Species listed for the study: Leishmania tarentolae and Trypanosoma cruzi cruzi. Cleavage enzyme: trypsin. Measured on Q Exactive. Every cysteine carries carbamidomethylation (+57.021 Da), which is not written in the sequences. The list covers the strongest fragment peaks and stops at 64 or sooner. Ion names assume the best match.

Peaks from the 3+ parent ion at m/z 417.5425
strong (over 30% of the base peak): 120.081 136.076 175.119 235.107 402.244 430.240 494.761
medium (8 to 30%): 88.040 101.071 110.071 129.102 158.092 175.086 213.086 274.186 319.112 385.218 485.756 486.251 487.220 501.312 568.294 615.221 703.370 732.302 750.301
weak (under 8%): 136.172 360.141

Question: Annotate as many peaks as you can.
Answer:
175.119  y1
274.186  y2
402.244  y3
501.312  y4
703.370  y6
430.240  y7^2+
494.761  y8^2+
568.294  y9^2+
750.301  b6
158.092  y1-NH3
385.218  y3-NH3
485.756  y8-H2O^2+
486.251  y8-NH3^2+
88.040  a1
235.107  a2
101.071  immonium Q
120.081  immonium F

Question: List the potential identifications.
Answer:
* DFERDSVQVR, probability 99%

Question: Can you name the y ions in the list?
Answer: y1, y2, y3, y4, y6, y7, y8 and y9.

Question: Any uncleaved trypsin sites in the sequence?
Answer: Uncut after R4; total 1.

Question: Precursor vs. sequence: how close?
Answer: Compared with the calculated m/z (417.5423), the error amounts to +0.4 ppm.